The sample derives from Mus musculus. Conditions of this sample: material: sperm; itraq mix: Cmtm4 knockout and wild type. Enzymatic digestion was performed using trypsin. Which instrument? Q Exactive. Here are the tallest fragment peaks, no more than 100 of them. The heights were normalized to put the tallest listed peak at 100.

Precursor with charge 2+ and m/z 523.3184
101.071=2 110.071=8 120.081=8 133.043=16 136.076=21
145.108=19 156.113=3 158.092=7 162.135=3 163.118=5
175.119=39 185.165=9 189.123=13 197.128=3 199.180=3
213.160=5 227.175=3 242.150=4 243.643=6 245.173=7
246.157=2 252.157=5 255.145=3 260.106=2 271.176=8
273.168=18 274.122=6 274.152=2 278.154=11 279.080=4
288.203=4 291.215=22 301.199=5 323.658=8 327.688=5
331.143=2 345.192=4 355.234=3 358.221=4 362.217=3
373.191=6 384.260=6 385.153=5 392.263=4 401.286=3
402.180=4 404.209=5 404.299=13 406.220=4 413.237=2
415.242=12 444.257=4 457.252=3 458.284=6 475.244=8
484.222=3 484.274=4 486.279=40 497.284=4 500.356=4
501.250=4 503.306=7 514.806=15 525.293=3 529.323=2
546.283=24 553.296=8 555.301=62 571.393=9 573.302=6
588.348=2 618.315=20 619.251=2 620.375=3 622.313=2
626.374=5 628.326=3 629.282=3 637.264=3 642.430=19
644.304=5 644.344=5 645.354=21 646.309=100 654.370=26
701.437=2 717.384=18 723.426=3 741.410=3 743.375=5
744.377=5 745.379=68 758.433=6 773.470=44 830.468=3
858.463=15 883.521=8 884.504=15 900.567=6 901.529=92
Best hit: (itraq4)-QMAAVLLR
Reliability: very high
Modifications: an iTRAQ 4-plex tag on the N-terminus; Monoisotopic mass: 1044.6236 Da; Mass error: -1.3 ppm; Bond coverage: 7 of 7; Source protein: Importin-5 (Ipo5, Q8BKC5); Taxon: Mus musculus; Observed mass: 1044.622 Da
Annotated peaks: [(175.12, "y1"), (288.20, "y2"), (401.29, "y3"), (500.36, "y4"), (571.39, "y5"), (642.43, "y6"), (773.47, "y7"), (273.17, "b1"), (404.21, "b2"), (475.24, "b3"), (546.28, "b4"), (645.35, "b5"), (758.43, "b6"), (158.09, "y1-NH3"), (271.18, "y2-NH3"), (384.26, "y3-NH3"), (628.33, "b5-NH3"), (741.41, "b6-NH3"), (245.17, "a1"), (514.81, "p-NH3++"), (242.15, "internal AAV"), (274.12, "internal MAA"), (355.23, "internal AAVL"), (373.19, "internal MAAV"), (101.07, "Q immonium"), (145.11, "tag ion")]